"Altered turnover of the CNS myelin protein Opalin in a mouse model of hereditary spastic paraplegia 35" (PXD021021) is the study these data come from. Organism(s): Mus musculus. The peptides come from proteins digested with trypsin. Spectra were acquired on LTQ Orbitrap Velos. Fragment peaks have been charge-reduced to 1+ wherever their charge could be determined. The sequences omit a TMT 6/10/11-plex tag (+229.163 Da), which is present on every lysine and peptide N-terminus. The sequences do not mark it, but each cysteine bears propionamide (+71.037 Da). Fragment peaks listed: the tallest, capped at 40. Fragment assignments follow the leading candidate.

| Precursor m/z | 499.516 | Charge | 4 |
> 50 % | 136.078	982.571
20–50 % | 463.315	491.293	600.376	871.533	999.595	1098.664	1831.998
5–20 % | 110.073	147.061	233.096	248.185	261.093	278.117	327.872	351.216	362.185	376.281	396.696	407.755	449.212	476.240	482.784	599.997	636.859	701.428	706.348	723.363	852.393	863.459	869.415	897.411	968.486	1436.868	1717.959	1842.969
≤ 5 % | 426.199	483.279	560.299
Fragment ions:
mz,ion
110.073,immonium H
136.078,immonium Y
351.216,y4++
376.281,y1+
407.755,y5++
463.315,y2+
491.293,y7-H2O++
600.376,y3+
636.859,y9++
701.428,y4+
723.363,b4+
869.415,a5+
871.533,y6+
897.411,b5+
982.571,y7-NH3+
999.595,y7+
1098.664,y8+
Putative peptide: YNTDCVQGLTHSK - 99%
Modifications: only the fixed ones
Chemical formula: C80[13C]8H141N21[15N]2O27S
Matched intensity: 70%
Backbone bonds with an ion: 9 of 12
Source protein: Sodium/potassium-transporting ATPase subunit alpha-3 (Atp1a3, Q6PIC6)
Location: 45-57
Observed mass: 1994.035 Da